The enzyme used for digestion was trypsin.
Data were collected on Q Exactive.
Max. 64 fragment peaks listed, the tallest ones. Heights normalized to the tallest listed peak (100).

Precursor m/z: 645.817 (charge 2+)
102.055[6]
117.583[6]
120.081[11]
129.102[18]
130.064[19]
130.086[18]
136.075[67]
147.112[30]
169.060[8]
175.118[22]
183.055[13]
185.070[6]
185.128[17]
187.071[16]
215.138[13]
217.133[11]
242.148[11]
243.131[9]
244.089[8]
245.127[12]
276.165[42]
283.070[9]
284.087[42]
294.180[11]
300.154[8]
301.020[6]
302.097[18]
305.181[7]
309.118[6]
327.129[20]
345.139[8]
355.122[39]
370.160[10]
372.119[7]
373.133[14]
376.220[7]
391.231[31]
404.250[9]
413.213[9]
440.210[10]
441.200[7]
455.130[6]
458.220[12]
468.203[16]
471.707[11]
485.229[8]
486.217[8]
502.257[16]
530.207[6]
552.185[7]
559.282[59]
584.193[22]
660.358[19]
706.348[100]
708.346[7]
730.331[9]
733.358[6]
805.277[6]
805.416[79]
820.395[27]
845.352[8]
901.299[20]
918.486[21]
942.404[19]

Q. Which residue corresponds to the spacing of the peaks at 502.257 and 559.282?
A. The gap equals 57.025 and corresponds to glycine (G), which has a residue mass of 57.021.

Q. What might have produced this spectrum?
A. EGDALVFGPETR
Confidence: 0.99

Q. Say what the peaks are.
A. 175.12 is y1, 276.17 is y2, 502.26 is y4, 559.28 is y5, 706.35 is y6, 805.42 is y7, 187.07 is b2, 302.10 is b3, 373.13 is b4, 486.22 is b5, 485.23 is y4-NH3, 169.06 is b2-H2O, 284.09 is b3-H2O, 355.12 is b4-H2O, 468.20 is b5-H2O, 102.06 is a1, 345.14 is a4, 458.22 is a5, 185.13 is internal AL, 300.15 is internal DAL, 120.08 is Imm-F

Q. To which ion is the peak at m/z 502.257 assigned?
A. The m/z 502.257 peak is y4, meaning the last 4 residues (PETR), charge 1+.

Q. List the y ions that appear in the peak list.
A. y1, y2, y4, y5, y6 and y7.